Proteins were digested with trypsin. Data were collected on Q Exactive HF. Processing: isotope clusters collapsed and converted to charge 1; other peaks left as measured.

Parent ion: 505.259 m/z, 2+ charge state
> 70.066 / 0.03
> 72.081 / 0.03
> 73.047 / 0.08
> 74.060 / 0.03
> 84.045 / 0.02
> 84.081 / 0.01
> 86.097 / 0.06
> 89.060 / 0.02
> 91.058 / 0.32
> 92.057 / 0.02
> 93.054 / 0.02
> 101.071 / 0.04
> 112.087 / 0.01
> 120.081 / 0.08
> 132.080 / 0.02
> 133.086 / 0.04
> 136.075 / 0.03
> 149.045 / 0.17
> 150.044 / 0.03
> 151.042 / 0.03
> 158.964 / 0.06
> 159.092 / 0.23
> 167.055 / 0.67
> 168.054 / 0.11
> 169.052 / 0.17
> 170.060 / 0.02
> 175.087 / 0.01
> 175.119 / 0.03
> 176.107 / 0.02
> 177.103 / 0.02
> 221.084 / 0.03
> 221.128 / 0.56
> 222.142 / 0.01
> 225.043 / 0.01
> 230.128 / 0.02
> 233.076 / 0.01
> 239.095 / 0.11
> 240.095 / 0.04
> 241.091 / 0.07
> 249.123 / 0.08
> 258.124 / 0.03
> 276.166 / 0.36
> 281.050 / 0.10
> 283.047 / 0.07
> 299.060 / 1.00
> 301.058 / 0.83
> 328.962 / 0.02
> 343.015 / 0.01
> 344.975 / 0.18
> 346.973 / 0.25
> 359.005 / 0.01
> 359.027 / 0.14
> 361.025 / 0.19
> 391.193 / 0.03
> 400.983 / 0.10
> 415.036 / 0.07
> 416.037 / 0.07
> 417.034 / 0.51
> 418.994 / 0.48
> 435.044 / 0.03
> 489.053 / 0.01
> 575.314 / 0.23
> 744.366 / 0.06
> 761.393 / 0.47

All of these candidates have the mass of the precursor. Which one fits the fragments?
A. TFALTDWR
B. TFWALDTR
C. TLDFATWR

B, which is TFWALDTR. Match counts for b and y ions: 3 for A, 6 for B and 1 for C.

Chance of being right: 98%
Annotation: y1 +R = 175.119 | y2 +T = 276.166 | y3 +D = 391.193 | y5 +AL = 575.314 | y6 +W = 761.393 | b2 +TF = 249.123 | y6-NH3 = 744.366 | a1 = 74.060 | a2 = 221.128 | imm(L/I) = 86.097 | imm(R-NH3) = 112.087 | imm(F) = 120.081 | imm(W) = 159.092